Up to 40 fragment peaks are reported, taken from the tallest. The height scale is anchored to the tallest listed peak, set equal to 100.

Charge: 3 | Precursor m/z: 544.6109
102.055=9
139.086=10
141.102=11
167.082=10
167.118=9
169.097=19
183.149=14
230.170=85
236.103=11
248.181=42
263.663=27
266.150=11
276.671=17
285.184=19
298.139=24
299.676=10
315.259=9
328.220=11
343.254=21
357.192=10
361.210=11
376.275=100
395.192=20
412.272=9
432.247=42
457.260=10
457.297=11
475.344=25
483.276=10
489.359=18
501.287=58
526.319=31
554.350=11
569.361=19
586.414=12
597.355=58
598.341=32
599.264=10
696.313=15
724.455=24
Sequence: (+229.16)-INS(+79.97)APSS(+79.97)PIK(+229.16)
ID confidence: very likely, 90%
Lower-ranked matches: (+229.16)-INS(+79.97)APS(+79.97)SPIK(+229.16) - long shot, 5%
Positional isomers that this scan does not fully resolve.
Formula: C60[13C]8H118N14[15N]2O25P2
Error: -1.8 ppm
Bonds covered: 5 of 9
Source protein: Transcription factor E2F8 (E2F8, A0AVK6)
Position in protein: 411-420
Protein's organism: Homo sapiens
Observed mass: 1630.811 Da
Assigned peaks for the first candidate:
y1: 376.275
y2: 489.359
y3: 586.414
b1: 343.254
b2: 457.297
y4-H3PO4 2+: 328.220
b3-H3PO4: 526.319
b4-H3PO4: 597.355
a1: 315.259
tag ion: 230.170

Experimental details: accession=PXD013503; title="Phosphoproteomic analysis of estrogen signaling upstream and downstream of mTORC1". Taxonomy: Homo sapiens. The sample: strain: MCF-7; material: cells; mixed conditions: estrogen; estrogen plus rapamycin. The mass spectrometer was Q Exactive.